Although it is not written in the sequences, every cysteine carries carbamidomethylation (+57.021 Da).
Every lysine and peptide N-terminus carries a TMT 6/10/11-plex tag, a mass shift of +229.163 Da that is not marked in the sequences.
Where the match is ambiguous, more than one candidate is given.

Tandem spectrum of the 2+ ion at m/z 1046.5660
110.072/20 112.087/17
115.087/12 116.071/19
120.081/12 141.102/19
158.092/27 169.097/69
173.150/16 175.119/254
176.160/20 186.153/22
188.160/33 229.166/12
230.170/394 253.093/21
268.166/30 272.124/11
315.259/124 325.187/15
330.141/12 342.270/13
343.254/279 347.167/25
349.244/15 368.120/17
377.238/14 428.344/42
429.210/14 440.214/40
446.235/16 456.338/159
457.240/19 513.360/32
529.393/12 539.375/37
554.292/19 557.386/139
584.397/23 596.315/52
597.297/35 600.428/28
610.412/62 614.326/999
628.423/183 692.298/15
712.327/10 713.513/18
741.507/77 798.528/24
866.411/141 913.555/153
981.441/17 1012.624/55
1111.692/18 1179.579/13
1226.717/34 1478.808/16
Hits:
1. LITAIGDVVN[Deamidated]HDPAVGDR (prob. 99%)
Modified residues: deamidation on N10; Monoisotopic mass: 2091.1163 Da; Precursor mass error: +0.5 ppm; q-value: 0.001; From protein: Glycogen phosphorylase, muscle form (Pygm, Q9WUB3); Residues: 623-640; Species: Mus musculus; Precursor neutral mass: 2091.117 Da; Residues the ladder does not order: H11-D12, P13-A14, G16-D17
Peak assignments: imm. H 110.072, imm. R-NH3 112.087, internal-PA-CO 141.102, y1-NH3 158.092, internal-PA 169.097, y1 175.119, tag ion 230.170, internal-N[Deamidated]H 253.093, internal-PAV 268.166, internal-GDV 272.124, a1 315.259, internal-PAVG 325.187, y3-NH3 330.141, b1 343.254, y3 347.167, internal-N[Deamidated]HD 368.120, a2 428.344, y4-NH3 429.210, internal-PAVGD 440.214, y4 446.235, b2 456.338, a3 529.393, b3-H2O 539.375, b3 557.386, y6-H2O 596.315, y6-NH3 597.297, a4 600.428, b4-H2O 610.412, y6 614.326, b4 628.423, y7-NH3 712.327, a5 713.513, b5 741.507, b6 798.528, y8 866.411, b7 913.555, y9 981.441, b8 1012.624, b9 1111.692, y11 1179.579, b10 1226.717, b12 1478.808

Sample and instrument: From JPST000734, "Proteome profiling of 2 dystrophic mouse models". The sample was obtained from Mus musculus. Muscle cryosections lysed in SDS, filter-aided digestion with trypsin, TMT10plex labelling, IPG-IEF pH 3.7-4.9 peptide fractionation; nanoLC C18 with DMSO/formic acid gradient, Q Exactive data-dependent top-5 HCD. Recorded for this sample: strain: C57BL/6 background; material: tibialis anterior muscle; health: mixed: healthy and Duchenne muscular dystrophy models; time: 80 weeks of age; multiplexed genotypes: wild type, mdx, mdx52 (3 mice each); fraction: IEF fraction 14. Peptides were generated by digestion with trypsin. Fragmentation: HCD; instrument: Q Exactive.